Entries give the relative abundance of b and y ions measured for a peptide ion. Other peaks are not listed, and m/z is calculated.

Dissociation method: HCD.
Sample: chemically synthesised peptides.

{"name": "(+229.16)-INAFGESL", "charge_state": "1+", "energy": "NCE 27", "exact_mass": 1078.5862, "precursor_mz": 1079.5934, "m_z": [343.254,457.297,528.334,552.266,675.403,732.424,737.346,861.467,948.499], "intensity": [43,39,71,5,79,31,8,100,55], "ion": ["b1+","b2+","b3+","y5+","b4+","b5+","y7+","b6+","b7+"]}

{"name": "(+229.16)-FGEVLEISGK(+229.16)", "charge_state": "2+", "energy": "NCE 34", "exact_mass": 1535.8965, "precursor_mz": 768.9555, "m_z": [376.276,377.239,433.297,434.260,520.329,563.303,633.413,662.371,762.456,775.455,875.540,904.498,974.608,1017.582,1103.651,1104.614,1160.672], "intensity": [18,51,42,15,99,100,66,74,59,52,62,90,35,39,7,24,42], "ion": ["y1+","b1+","y2+","b2+","y3+","b3+","y4+","b4+","y5+","b5+","y6+","b6+","y7+","b7+","y8+","b8+","y9+"]}

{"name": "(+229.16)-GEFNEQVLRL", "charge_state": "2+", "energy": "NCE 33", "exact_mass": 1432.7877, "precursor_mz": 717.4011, "m_z": [132.102,287.192,288.203,401.287,416.234,500.355,563.303,628.414,651.854,677.346,757.457,806.388,871.500,934.447,1018.568,1033.515,1146.599,1147.611], "intensity": [2,15,16,13,65,8,22,51,100,41,8,58,7,58,20,40,16,17], "ion": ["y1+","b1+","y2+","y3+","b2+","y4+","b3+","y5+","b9++","b4+","y6+","b5+","y7+","b6+","y8+","b7+","b8+","y9+"]}

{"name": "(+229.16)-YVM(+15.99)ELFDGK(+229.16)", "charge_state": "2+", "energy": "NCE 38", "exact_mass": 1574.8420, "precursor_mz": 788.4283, "m_z": [376.276,393.234,433.297,492.302,548.324,639.337,695.393,768.380,808.477,881.464,937.519,1084.555,1143.559,1183.623], "intensity": [9,58,100,32,17,2,19,5,14,4,10,1,5,2], "ion": ["y1+","b1+","y2+","b2+","y3+","b3+","y4+","b4+","y5+","b5+","y6+","y7+","b7+","y8+"]}

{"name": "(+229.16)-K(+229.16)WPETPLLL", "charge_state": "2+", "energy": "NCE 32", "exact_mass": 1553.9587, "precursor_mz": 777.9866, "m_z": [245.186,455.323,500.305,550.829,556.370,587.428,599.355,655.897,712.439,773.507,968.545,999.603,1100.651,1310.787], "intensity": [6,14,17,35,3,8,6,100,50,8,3,6,19,3], "ion": ["y2+","y4+","b4++","b5++","y5+","b1+","b6++","b7++","b8++","b2+","y8+","b4+","b5+","b7+"]}

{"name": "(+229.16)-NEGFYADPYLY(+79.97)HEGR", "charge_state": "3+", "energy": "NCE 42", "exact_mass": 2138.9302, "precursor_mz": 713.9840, "m_z": [175.119,232.140,249.625,344.213,361.183,371.139,427.681,473.256,498.242,509.213,530.277,557.740,677.346,741.272,840.409,854.356,911.446,1017.419,1026.473,1114.472], "intensity": [17,40,6,23,20,6,8,33,27,7,81,6,100,31,26,35,8,19,31,19], "ion": ["y1+","y2+","y4++","b1+","y3+","y5++","y6++","b2+","y4+","y7++","b3+","y8++","b4+","y5+","b5+","y6+","b6+","y7+","b7+","y8+"]}

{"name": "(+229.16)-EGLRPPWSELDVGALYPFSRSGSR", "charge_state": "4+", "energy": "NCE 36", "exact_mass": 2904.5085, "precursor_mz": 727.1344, "m_z": [136.073,175.119,343.213,447.233,528.765,641.343,649.338,685.419,698.870,741.039,755.399,756.384,804.933,812.926,833.444,849.775,868.962,877.447,893.459,911.140,920.963,925.504,1111.055], "intensity": [44,33,22,22,11,22,33,11,78,22,89,44,11,22,56,11,100,44,33,11,22,33,22], "ion": ["imm(Y)","y1+","b4++","y8++","y9++","b9++","y6+","b4+","y13++","y20+++","b11++","y14++","b12++","y15++","b13++","y23+++","b14++","y16++","y8+","b23+++","y17++","b15++","y20++"]}

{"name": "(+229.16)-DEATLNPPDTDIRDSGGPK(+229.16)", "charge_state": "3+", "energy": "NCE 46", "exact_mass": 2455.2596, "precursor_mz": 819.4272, "m_z": [237.168,345.197,376.276,473.269,473.328,474.240,529.811,545.277,587.371,637.849,646.325,674.403,695.362,743.889,759.409,789.430,792.415,873.452,1058.616,1274.690,1486.770], "intensity": [3,90,15,6,30,100,59,78,17,6,86,32,2,2,21,18,6,25,12,3,1], "ion": ["y2++","b1+","y1+","y7++","y2+","b2+","y8++","b3+","y4+","y10++","b4+","y5+","y11++","y12++","b5+","y6+","y13++","b6+","y8+","y10+","y12+"]}

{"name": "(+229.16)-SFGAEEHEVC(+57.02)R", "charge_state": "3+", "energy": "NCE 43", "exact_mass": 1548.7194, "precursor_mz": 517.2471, "m_z": [175.119,317.202,335.150,350.663,434.218,464.271,494.240,521.292,543.735,558.762,563.261,592.329,700.320,721.372,829.362,850.414,958.405,1029.442,1086.463], "intensity": [44,33,24,32,67,30,11,98,3,5,100,76,37,63,9,31,6,2,4], "ion": ["y1+","b1+","y2+","y5++","y3+","b2+","b7++","b3+","y9++","b8++","y4+","b4+","y5+","b5+","y6+","b6+","y7+","y8+","y9+"]}

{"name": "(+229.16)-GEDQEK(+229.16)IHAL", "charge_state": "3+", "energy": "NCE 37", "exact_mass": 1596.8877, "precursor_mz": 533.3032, "m_z": [132.102,203.139,287.192,340.198,416.234,453.282,531.261,573.314,629.856,659.320,698.385,788.362], "intensity": [2,4,1,13,5,1,20,100,77,7,4,4], "ion": ["y1+","y2+","b1+","y3+","b2+","y4+","b3+","b6++","b7++","b4+","b8++","b5+"]}

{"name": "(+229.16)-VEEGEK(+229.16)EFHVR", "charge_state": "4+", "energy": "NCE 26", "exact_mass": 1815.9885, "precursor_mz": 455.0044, "m_z": [175.119,206.127,274.187,279.661,329.239,344.182,348.877,391.891,410.898,411.246,453.912,458.281,496.926,515.277,522.811,548.300,558.315,565.827,587.324,615.843,630.348,644.345,680.365,687.357,703.882,744.886,772.411,773.388], "intensity": [16,36,33,74,25,8,34,6,41,99,7,59,2,13,75,5,40,68,50,39,100,37,7,21,21,5,1,9], "ion": ["y1+","y3++","y2+","y4++","b1+","y5++","y6+++","y7+++","y8+++","y3+","y9+++","b2+","y10+++","b9+++","y6++","b10+++","y4+","b6++","b3+","y8++","b7++","b4+","y9++","y5+","b8++","y10++","b9++","b5+"]}